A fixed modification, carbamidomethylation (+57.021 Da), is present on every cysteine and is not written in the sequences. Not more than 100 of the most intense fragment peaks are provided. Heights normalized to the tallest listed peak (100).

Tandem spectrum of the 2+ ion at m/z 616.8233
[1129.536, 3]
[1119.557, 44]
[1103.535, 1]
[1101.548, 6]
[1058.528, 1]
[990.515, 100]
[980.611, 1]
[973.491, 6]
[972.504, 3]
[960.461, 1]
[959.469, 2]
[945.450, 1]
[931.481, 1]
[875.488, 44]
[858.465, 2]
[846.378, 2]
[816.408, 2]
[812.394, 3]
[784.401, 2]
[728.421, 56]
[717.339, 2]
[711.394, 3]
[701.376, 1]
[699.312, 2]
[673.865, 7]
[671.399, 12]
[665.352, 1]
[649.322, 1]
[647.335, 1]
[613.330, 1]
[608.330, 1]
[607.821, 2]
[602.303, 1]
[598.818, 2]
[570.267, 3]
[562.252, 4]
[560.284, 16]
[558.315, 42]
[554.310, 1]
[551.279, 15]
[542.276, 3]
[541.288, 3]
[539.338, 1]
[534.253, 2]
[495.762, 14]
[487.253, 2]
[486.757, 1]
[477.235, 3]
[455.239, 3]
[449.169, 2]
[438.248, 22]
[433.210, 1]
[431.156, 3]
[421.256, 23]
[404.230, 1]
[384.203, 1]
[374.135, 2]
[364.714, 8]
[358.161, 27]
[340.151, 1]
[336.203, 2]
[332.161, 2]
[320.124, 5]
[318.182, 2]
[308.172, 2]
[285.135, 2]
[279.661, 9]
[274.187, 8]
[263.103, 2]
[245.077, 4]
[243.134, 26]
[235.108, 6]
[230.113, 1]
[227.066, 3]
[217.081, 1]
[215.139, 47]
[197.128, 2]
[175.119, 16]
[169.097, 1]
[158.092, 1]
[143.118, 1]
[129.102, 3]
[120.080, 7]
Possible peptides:
- IEDFGLHFVR (secure)
Mods: none | Precursor error: -2.4 ppm | Backbone bonds with an ion: 9 of 9 | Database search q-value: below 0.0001 | Taxon: Homo sapiens
Fragment assignments: 990.515 y_8 | 728.421 y_6 | 215.139 a_2 | 1119.557 y_9 | 875.488 y_7 | 558.315 y_4 | 358.161 b_3 | 243.134 b_2 | 421.256 y_3 | 438.248 y_7++ | 175.119 y_1 | 560.284 y_9++ | 551.279 y_9-H2O++ | 495.762 y_8++ | 671.399 y_5 | 364.714 y_6++ | 274.187 y_2 | 120.080 imm F | 973.491 y_8-NH3 | 235.108 int. DF-CO | 1101.548 y_9-H2O | 320.124 int. DFG | 562.252 b_5 | 245.077 int. ED | 541.288 y_4-NH3 | 227.066 int. ED-H2O | 455.239 int. FGLH | 812.394 b_7 | 711.394 y_6-NH3 | 972.504 y_8-H2O | 285.135 int. HF | 607.821 precursor-H2O++ | 959.469 b_8 | 449.169 int. EDFG | 858.465 y_7-NH3 | 534.253 a_5 | 784.401 a_7 | 263.103 int. DF | 308.172 int. GLH | 336.203 y_5++ | 487.253 y_8-NH3++ | 318.182 int. FGL | 1058.528 b_9 | 433.210 int. DFGL | 404.230 y_3-NH3 | 340.151 b_3-H2O | 158.092 y_1-NH3 | 486.757 y_8-H2O++ | 217.081 int. ED-CO | 384.203 int. HFV

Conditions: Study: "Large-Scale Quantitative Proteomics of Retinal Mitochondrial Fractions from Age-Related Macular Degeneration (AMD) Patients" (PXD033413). Origin (species): Homo sapiens. Recorded for this sample: material: retinal pigment epithelium, organelle-enriched fraction; clinical group: no AMD (Minnesota Grading System stage 1). The enzyme used for digestion was trypsin. Note that the instrument was Orbitrap Fusion Lumos.